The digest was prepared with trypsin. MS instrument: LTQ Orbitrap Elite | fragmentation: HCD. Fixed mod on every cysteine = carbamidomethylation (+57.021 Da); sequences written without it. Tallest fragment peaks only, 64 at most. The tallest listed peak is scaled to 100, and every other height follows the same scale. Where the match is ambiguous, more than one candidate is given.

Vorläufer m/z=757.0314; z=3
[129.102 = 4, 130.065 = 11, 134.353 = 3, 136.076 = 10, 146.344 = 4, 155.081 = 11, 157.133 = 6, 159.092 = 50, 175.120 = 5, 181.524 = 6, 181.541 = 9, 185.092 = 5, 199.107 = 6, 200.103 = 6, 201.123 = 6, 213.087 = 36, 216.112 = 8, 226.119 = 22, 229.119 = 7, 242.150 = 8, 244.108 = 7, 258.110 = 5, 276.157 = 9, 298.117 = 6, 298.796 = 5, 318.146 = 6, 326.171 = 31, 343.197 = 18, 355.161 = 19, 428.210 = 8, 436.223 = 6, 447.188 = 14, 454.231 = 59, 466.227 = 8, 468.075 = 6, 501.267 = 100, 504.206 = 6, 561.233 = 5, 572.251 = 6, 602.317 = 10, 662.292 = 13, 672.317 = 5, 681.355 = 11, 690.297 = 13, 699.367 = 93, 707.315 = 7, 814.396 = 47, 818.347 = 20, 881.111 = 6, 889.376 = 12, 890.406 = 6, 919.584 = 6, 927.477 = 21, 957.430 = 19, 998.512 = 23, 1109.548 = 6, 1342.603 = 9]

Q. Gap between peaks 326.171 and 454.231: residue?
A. The residue mass of glutamine (Q) is 128.059, which matches the gap of 128.060.

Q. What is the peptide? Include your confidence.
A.
#1 PDLQPGYEGWQAIDPTPQEK, very strong

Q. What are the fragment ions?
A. 129.102 [y1-H2O]; 136.076 [imm. Y]; 155.081 [int(PG)]; 159.092 [imm. W]; 185.092 [a2]; 199.107 [int(PT)]; 200.103 [int(QA)]; 201.123 [int(DL-CO)]; 213.087 [b2]; 216.112 [int(GW-CO)]; 226.119 [int(QP)]; 229.119 [int(DL)]; 242.150 [int(LQ)]; 244.108 [int(GW)]; 258.110 [int(QE)]; 276.157 [y2]; 318.146 [int(PGY)]; 326.171 [b3]; 355.161 [int(PQE)]; 436.223 [b4-H2O]; 447.188 [int(PGYE)]; 454.231 [b4]; 501.267 [y4]; 504.206 [int(PGYEG)]; 602.317 [y5]; 681.355 [y6-H2O]; 699.367 [y6]; 814.396 [y7]; 927.477 [y8]; 957.430 [b9]; 998.512 [y9]; 1109.548 [y10-NH3]; 1342.603 [b12]